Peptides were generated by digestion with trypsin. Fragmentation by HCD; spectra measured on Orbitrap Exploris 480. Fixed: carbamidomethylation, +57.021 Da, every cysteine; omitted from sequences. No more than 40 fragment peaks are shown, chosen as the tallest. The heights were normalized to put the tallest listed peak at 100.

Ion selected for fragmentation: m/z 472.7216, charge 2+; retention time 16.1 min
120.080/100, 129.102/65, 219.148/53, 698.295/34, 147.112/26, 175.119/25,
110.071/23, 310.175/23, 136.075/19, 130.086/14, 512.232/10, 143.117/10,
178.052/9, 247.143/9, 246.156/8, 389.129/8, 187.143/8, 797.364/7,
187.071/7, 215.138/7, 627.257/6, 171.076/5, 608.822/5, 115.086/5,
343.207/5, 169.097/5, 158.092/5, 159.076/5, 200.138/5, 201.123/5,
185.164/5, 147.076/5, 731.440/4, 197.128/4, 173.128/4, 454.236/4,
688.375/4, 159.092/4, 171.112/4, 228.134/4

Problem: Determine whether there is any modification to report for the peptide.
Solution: No, there is none to report.

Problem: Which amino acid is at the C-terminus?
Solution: K, lysine.

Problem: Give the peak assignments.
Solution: 120.080 -> immonium F | 129.102 -> y1-H2O | 219.148 -> a2 | 698.295 -> y6 | 147.112 -> y1 | 310.175 -> y2 | 136.075 -> immonium Y | 130.086 -> y1-NH3 | 512.232 -> y4 | 143.117 -> int(VA-CO) | 247.143 -> b2 | 389.129 -> int(ADSD) | 797.364 -> y7 | 187.071 -> int(AD) | 627.257 -> y5 | 159.076 -> int(AD-CO) | 171.112 -> int(VA)

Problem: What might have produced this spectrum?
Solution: FVADSDYK
Reliability: high

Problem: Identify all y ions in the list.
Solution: y1, y2, y4, y5, y6 and y7.